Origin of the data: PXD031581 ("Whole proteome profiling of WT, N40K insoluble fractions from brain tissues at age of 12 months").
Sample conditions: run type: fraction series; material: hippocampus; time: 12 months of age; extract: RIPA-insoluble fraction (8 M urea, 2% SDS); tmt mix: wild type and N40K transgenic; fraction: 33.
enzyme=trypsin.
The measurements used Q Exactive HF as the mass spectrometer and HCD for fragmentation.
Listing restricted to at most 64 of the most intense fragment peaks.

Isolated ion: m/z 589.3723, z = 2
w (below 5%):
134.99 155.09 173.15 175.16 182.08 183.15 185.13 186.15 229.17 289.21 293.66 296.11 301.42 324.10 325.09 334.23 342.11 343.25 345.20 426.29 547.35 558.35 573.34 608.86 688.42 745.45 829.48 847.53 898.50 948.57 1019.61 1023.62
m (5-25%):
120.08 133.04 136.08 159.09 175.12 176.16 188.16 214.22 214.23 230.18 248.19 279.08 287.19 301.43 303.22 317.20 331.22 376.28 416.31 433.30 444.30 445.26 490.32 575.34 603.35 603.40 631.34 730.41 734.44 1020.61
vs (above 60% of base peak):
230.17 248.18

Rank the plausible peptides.
1. [TMT6plex]-TIMIGGK[TMT6plex] (99%)

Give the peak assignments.
376.28 -> y1, 433.30 -> y2, 490.32 -> y3, 603.40 -> y4, 734.44 -> y5, 847.53 -> y6, 331.22 -> b1, 444.30 -> b2, 575.34 -> b3, 688.42 -> b4, 745.45 -> b5, 426.29 -> b2-H2O, 303.22 -> a1, 416.31 -> a2, 547.35 -> a3, 230.17 -> cleaved tag